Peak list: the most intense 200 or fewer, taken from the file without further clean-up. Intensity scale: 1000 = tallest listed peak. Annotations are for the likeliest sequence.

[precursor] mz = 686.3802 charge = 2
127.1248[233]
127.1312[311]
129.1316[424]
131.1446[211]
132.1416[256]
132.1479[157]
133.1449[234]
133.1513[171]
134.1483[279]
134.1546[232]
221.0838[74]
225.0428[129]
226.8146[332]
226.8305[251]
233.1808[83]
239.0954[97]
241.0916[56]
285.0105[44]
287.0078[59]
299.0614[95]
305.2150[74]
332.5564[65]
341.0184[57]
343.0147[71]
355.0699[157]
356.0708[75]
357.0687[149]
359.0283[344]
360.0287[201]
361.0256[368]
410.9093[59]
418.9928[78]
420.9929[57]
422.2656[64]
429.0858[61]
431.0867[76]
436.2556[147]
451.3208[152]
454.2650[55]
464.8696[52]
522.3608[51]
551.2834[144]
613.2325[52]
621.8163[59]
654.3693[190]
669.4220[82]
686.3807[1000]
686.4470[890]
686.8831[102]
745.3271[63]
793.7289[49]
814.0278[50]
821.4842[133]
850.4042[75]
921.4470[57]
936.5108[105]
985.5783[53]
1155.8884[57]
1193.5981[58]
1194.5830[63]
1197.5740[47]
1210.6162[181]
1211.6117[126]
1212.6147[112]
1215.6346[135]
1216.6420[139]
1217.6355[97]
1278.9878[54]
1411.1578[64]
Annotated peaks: reporter at 127.1248 | reporter at 127.1312 | reporter at 129.1316 | reporter at 131.1446 | reporter at 132.1416 | reporter at 132.1479 | reporter at 133.1449 | reporter at 133.1513 | reporter at 134.1483 | reporter at 134.1546 | intact tag at 305.2150 | b1 at 436.2556 | y1 at 451.3208 | y2 at 522.3608 | b2 at 551.2834 | p^2 at 686.3807 | p^2 isotope at 686.8831 | y5 at 821.4842 | b5 at 850.4042 | b6 at 921.4470 | y6 at 936.5108
Peptide matches:
- (+304.21)-MN(+0.98)ANNAK(+304.21) 95%
PTMs: a TMTpro tag on the N-terminus, deamidation on N2 and a TMTpro tag on K7; Calculated mass: 1370.7473 Da; Precursor error: -1.1 ppm; Explained intensity: 44%; Bond coverage: 4 of 6; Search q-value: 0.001; Source protein: MCP methyl chemotaxis protein (mcp, Q6MKA4); Position in protein: 400-406; Species: Bdellovibrio bacteriovorus; Precursor neutral mass: 1370.746 Da; Order not shown by the fragments: A3-N5

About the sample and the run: The digestion used trypsin. Data were collected on Orbitrap Fusion Lumos.